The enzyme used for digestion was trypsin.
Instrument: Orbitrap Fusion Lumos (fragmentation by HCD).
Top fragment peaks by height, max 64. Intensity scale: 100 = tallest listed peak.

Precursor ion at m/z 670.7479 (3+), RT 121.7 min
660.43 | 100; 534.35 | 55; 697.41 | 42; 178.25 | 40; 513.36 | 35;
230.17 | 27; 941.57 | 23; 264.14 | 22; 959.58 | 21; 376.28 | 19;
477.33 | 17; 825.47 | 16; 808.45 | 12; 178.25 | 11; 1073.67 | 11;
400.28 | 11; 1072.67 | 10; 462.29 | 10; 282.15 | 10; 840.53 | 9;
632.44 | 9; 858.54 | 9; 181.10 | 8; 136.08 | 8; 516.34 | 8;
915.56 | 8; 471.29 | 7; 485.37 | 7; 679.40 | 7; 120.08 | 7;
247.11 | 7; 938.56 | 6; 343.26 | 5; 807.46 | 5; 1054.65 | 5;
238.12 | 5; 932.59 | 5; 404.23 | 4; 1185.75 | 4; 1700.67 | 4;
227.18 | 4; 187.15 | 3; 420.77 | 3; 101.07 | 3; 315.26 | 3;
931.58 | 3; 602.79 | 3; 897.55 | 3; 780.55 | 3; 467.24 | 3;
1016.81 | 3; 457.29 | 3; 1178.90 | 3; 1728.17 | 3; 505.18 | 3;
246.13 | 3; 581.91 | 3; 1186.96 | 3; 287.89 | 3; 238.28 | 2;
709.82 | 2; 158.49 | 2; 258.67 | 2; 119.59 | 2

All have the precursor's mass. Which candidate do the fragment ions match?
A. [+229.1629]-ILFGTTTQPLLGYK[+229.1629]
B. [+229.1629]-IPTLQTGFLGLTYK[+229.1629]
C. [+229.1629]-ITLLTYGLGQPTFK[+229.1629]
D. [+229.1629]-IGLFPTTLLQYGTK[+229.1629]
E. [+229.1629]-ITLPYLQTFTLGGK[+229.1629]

D, i.e. [+229.1629]-IGLFPTTLLQYGTK[+229.1629]. How many b and y ions does each candidate match? 3 for A, 3 for B, 2 for C, 14 for D and 2 for E.

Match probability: 99%
Assigned peaks:
101.07,imm(Q)
120.08,imm(F)
136.08,imm(Y)
227.18,LL internal
230.17,cleaved tag
258.67,y3-H2O++
315.26,a1+
343.26,b1+
376.28,y1+
400.28,b2+
404.23,y5-H2O++
477.33,y2+
485.37,a3+
513.36,b3+
516.34,y3-H2O+
534.35,y3+
632.44,a4+
660.43,b4+
679.40,y4-H2O+
697.41,y4+
807.46,y5-H2O+
808.45,y5-NH3+
825.47,y5+
840.53,b6-H2O+
858.54,b6+
931.58,a7+
938.56,y6+
941.57,b7-H2O+
959.58,b7+
1054.65,b8-H2O+
1072.67,b8+
1073.67,b8+ 13C
1185.75,b9+